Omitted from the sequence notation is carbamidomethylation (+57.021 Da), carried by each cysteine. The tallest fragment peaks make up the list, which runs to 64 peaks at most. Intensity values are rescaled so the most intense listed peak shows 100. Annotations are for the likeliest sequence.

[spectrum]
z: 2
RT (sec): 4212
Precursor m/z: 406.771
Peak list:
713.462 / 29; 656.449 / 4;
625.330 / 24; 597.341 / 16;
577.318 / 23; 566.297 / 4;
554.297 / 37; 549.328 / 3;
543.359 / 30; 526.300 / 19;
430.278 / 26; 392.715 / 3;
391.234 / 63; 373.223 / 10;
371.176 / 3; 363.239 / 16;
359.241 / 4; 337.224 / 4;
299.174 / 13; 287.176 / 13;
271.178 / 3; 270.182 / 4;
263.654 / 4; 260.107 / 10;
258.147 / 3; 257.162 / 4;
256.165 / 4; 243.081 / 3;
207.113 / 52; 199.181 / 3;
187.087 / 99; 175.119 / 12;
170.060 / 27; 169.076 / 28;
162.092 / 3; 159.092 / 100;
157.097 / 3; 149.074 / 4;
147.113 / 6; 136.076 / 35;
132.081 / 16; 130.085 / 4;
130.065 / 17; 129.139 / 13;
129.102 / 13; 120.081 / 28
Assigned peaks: 543.359 is y5; 713.462 is y7; 430.278 is y4; 129.102 is a2; 175.119 is y1; 359.241 is y3; 656.449 is y6; 270.182 is b3; 157.097 is b2; 271.178 is y2-NH3
Suggested sequence: VGILAALR
Confidence: firm, 99%
Also possible: -
Chemical formula: C37H69N11O9
Monoisotopic mass: 811.5280 Da
Intensity explained: 15%
Bond coverage: 6 of 7
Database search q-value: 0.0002
Species: Solanum lycopersicum

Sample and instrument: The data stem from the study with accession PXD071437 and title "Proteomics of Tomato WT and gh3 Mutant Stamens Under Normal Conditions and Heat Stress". The sample was taken from Solanum lycopersicum. Stamens ground, lysed in SDT buffer, FASP tryptic digestion, nano-UPLC coupled to Q Exactive Plus orbitrap mass spectrometer. The proteins were cleaved with trypsin.